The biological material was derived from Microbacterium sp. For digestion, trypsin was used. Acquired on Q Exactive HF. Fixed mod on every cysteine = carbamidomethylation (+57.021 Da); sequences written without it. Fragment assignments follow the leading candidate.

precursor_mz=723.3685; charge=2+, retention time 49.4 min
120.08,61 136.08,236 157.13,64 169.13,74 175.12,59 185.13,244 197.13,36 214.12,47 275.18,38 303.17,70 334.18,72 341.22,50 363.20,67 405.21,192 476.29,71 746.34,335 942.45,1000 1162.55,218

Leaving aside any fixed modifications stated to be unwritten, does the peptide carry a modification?
Nope.

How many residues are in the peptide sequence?
Length: 13 residues.

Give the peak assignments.
175.12 -> y1 +R, 405.21 -> y3 +ET, 746.34 -> y6 +PED, 942.45 -> y8 +PV, 1162.55 -> y10 +GY, 185.13 -> b2 +LA, 341.22 -> b4 +VG, 157.13 -> a2, 169.13 -> int PV-CO, 197.13 -> int PV, 136.08 -> immonium Y

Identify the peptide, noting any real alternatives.
LAVGYPVPEDETR
Certainty: 0.99

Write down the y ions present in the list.
y1, y3, y6, y8 and y10.

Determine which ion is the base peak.
The ion y8 accounts for m/z 942.45: the last 8 residues (PVPEDETR), charge 1+.